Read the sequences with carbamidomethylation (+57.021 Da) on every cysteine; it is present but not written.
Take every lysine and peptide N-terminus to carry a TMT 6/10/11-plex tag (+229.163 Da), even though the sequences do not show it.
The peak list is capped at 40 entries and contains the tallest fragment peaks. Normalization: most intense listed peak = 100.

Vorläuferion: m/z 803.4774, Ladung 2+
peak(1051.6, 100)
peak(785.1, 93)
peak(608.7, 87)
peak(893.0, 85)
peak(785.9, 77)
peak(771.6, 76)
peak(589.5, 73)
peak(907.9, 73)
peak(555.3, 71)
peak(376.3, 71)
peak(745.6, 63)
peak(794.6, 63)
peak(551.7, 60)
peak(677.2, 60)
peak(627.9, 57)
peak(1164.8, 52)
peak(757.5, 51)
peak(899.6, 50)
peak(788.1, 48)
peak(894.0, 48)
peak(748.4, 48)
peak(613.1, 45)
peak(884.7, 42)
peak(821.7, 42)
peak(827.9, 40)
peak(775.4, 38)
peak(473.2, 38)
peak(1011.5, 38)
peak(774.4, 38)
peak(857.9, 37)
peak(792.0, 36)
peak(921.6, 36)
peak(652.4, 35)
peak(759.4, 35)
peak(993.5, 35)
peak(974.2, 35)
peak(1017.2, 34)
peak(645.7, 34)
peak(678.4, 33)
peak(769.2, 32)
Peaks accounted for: 376.3: y1; 555.3: b3; 757.5: y4; 794.6: parent-H2O 2+; 1051.6: y6; 1164.8: y7
Peptide: VLIMYFFSK
Certainty: 90%
Mods: only the fixed ones
Precursor mass error: -0.2 ppm
Intensity explained: 19%
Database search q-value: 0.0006
Source protein: Nucleoporin NDC1 (NDC1, Q9BTX1)

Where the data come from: Sampled organism(s): Homo sapiens. Sample conditions: strain: SH-SY5Y; material: cell lysate; extract: streptavidin enrichment of probe-labelled proteins. Digestion: trypsin. Spectra were recorded on Orbitrap Fusion Lumos using CID fragmentation. Fragments were measured at unit resolution, so match them within 0.5 m/z.